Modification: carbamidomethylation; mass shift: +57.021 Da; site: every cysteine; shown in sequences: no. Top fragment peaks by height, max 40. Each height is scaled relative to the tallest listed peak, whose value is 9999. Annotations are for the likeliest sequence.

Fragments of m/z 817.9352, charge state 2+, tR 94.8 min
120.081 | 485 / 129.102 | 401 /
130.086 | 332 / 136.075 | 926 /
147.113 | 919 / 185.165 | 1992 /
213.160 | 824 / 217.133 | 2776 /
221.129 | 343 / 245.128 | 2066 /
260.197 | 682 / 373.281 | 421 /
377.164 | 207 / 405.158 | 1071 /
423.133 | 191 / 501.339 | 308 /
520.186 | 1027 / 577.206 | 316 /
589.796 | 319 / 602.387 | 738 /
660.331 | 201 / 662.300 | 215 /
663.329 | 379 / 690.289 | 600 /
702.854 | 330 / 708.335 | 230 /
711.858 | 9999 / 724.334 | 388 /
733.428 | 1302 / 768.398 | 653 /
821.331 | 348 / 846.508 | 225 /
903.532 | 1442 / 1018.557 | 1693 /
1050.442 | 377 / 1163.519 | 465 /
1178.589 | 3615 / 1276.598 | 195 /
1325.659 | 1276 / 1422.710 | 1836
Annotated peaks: 711.858 = y12++, 1178.589 = y10+, 217.133 = int(PF-CO), 245.128 = int(PF), 185.165 = a2+, 1422.710 = y12+, 1018.557 = y9+, 903.532 = y8+, 733.428 = y6+, 1325.659 = y11+, 405.158 = int(PFC), 520.186 = int(PFCD), 147.113 = y1+, 213.160 = b2+, 602.387 = y5+, 260.197 = y2+, 768.398 = y13++, 690.289 = int(PFCDGI), 120.081 = imm(F), 373.281 = y3+, 129.102 = y1-H2O+, 663.329 = y11++, 130.086 = y1-NH3+, 702.854 = y12-H2O++, 589.796 = y10++, 577.206 = int(PFCDG), 501.339 = y4+, 846.508 = y7+, 423.133 = int(FCD)
Proposed peptides:
  VLPFCDGIMTQLLK, probability 99%
Theoretical neutral mass: 1633.8572 Da; Share of listed intensity explained: 91%; Bonds covered: 13 of 13; Order taken from the database: none

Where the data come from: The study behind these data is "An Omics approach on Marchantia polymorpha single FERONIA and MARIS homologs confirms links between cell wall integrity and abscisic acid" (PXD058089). The sample analysed here came from Marchantia polymorpha. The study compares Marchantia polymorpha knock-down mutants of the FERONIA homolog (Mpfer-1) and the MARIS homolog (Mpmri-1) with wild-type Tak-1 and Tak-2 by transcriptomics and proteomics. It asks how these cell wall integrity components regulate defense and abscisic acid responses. The sample: run type: fraction series; material: thallus with rhizoids; pooled conditions: Tak-1, Tak-2, Mpfer-1, Mpmri-1; extract: strong cation exchange fractionation; fraction: SCX fraction 7. Protease for the digest: trypsin. The instrument in this experiment was Q Exactive Plus; ions were fragmented by HCD.